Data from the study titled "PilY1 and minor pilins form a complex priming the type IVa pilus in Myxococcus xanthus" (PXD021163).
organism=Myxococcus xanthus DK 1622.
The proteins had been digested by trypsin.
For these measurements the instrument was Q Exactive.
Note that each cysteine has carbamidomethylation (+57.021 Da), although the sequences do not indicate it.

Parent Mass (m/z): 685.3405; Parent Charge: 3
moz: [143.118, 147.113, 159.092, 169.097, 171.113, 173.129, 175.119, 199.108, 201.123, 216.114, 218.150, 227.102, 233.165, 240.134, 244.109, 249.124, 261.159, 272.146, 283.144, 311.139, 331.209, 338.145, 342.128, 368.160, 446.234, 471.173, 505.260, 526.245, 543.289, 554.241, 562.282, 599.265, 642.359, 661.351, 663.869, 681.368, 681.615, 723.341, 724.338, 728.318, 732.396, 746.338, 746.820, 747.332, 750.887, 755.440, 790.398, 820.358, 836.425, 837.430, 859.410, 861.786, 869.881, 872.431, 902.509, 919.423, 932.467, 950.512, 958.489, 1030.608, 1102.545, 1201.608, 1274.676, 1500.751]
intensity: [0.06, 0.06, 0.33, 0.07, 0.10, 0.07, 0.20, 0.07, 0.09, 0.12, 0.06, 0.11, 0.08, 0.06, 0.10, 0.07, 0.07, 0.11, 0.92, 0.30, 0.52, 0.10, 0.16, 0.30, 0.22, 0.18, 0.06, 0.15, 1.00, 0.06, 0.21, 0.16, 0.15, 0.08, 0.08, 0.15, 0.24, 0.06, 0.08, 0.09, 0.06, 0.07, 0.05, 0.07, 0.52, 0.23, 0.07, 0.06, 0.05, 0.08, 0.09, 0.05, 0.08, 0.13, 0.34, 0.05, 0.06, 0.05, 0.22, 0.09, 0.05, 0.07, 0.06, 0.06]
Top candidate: FYGWPEDEKFLVPDGVR
Confidence: 99%
Alternatives: none close
Error: +2.5 ppm; Neutral mass: 2053.000 Da; Stretches of unproven order: F1-Y2, P5-E6, D7-E8, G15-V16
Peak assignments: 159.09: immonium W | 175.12: y1 | 199.11: PE-CO internal | 216.11: GW-CO internal | 227.10: PE internal | 233.17: FL-CO internal | 244.11: GW internal | 261.16: FL internal | 272.15: y5++ | 283.14: a2 | 311.14: b2 | 331.21: y3 | 342.13: PED internal | 368.16: b3 | 446.23: y4 | 471.17: PEDE internal | 526.25: a4 | 543.29: y5 | 554.24: b4 | 599.27: PEDEK internal | 642.36: y6 | 746.34: PEDEKF internal | 750.89: y13++ | 755.44: y7 | 872.43: y15++ | 902.51: y8 | 1030.61: y9 | 1274.68: y11